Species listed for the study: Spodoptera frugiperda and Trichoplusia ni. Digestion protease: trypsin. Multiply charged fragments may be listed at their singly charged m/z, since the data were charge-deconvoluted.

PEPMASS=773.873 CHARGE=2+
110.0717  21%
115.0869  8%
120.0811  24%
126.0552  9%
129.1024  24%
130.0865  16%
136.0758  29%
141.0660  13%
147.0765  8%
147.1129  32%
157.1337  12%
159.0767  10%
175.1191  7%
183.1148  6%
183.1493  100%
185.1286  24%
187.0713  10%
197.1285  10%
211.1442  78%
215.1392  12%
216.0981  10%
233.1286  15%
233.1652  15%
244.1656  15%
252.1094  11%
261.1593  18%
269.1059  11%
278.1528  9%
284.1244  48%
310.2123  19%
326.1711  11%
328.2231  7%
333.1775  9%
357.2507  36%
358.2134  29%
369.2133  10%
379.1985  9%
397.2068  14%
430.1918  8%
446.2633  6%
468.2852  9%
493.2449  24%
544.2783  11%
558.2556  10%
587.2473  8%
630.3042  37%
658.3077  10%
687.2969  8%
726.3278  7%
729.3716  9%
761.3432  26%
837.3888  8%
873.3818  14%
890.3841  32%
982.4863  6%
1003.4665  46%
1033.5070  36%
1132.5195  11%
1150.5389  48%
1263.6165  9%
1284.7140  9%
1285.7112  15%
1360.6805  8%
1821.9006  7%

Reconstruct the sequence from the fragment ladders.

The precursor at m/z 773.873 with charge 2+ has a neutral mass of 1545.731 Da.

y ladder as read from the C-terminus, with water plus a proton (19.018) as the base:
y1 147.1129: +128.0951 = K
y2 278.1528: +131.0399 = M
y3 379.1985: +101.0457 = T
y4 493.2449: +114.0464 = N
y5 630.3042: +137.0593 = H
y6 761.3432: +131.0390 = M
y7 890.3841: +129.0409 = E
y8 1003.4665: +113.0824 = L/I
y9 1150.5389: +147.0724 = F
y10 1263.6165: +113.0776 = L/I
y11 1360.6805: +97.0640 = P
Final y -> MH+: 186.06 = possibly A + D, or E + G

The b-ion series, read from the N-terminus, with a start of 1.007 (one proton):
b(n) 187.0713: +186.0640 = possibly W, or A + D, or E + G
b(n) 284.1244: +97.0531 = P
b(n) 397.2068: +113.0824 = L/I
b(n) 544.2783: +147.0715 = F

Sequence with mass gaps: [186.0640]PLFLEMHNTMK. L = Leu or Ile.

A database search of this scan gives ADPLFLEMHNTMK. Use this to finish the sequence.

Gap 186.0640 -> AD (186.064)
The peptide's calculated mass is 1545.732 Da.

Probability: 0.99
Peak assignments:
- y9, 1150.54
- b3, 284.12
- y8, 1003.47
- y5, 630.30
- y7, 890.38
- y1, 147.11
- internal-PLF, 358.21
- y6, 761.34
- y1-H2O, 129.10
- immonium F, 120.08
- y4, 493.24
- immonium H, 110.07
- y1-NH3, 130.09
- b4, 397.21
- internal-DPL, 326.17
- y9-H2O, 1132.52
- b5, 544.28
- a4, 369.21
- b2, 187.07
- a2, 159.08
- y2, 278.15
- y10, 1263.62
- y3, 379.20
- y11, 1360.68